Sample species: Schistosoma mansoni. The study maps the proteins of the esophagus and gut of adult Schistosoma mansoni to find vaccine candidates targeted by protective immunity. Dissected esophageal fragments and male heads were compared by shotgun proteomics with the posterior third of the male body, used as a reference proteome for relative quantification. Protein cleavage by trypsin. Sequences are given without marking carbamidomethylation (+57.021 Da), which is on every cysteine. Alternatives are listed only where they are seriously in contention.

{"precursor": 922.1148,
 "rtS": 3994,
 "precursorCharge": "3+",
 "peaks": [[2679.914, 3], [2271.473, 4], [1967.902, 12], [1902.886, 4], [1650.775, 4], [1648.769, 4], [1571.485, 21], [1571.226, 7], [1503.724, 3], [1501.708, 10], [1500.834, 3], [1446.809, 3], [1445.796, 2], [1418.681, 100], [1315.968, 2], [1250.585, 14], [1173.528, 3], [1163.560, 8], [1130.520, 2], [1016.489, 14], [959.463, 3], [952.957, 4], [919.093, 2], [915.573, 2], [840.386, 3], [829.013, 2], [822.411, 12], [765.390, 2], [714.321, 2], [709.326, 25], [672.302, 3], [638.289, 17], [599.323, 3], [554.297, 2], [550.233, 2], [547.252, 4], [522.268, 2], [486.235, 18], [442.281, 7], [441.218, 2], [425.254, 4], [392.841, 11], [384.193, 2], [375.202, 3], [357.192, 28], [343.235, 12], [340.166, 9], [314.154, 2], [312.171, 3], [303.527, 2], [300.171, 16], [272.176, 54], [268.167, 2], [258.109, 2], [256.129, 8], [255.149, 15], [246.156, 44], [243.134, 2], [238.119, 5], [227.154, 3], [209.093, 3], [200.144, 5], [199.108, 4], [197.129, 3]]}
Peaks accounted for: 246.156 y2+ +AR, 638.289 y6+, 709.326 y7+ +A, 822.411 y8+ +L, 959.463 y9+ +H, 1016.489 y10+ +G, 1163.560 y11+ +F, 1250.585 y12+ +S, 1418.681 y14+ +PA, 1967.902 y19+, 300.171 b2+ +WI, 357.192 b3+ +G, 599.323 b5+ +IE, 1501.708 y15-CH4SO+, 272.176 a2+, 199.108 PT internal, 238.119 TPG-H2O internal, 243.134 IE internal, 256.129 TPG internal, 550.233 PGTFM(+15.99) internal
Likeliest peptide: WIGIEPTPGTFM(+15.99)PASFGHLAGGYDAR (99%)
Modifications: oxidation on M12 | Error: +4.0 ppm | Share of listed intensity explained: 66% | Bond coverage: 13 of 25